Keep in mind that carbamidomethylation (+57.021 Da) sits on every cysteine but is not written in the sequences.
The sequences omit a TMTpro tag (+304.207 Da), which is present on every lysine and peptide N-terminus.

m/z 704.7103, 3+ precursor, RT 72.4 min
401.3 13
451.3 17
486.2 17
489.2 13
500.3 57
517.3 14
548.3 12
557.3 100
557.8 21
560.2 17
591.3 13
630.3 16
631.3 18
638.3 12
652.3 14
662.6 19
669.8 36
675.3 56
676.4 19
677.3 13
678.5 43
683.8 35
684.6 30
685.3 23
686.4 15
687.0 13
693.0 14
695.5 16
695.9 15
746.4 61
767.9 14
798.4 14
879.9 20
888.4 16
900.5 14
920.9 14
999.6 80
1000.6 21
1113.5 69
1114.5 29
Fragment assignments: y4+ (489.2); y5+ +A (560.2); y9+ (888.4); y12+ +PGA (1113.5); y12++ (557.3); y15++ +PGV (683.8); b5+ (746.4); b7+ +PG (900.5); b8+ +V (999.6); b13++ (669.8); b18++ (920.9); a3+ or y12-H2O++ (548.3); b8+ iso1 (1000.6); y12+ iso1 (1114.5)
Call: DVGGLPGVPGAGGTLACGPR (90%)
Modifications: only the fixed ones | Chemical formula: C84[13C]7H151N25[15N]2O28S | Monoisotopic mass: 2111.1118 Da | Precursor error: -1.3 ppm | Bonds covered: 8 of 19 | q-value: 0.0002 | Protein match: CHAT domain-containing protein (KY5_6297c, A0A291QIP4)

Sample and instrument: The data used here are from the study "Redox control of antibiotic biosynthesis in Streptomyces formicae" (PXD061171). Sample species: Streptomyces formicae. The proteins had been digested by trypsin. Instrument: Orbitrap Eclipse; fragmentation: CID. Fragment m/z values are accurate only to about 0.5.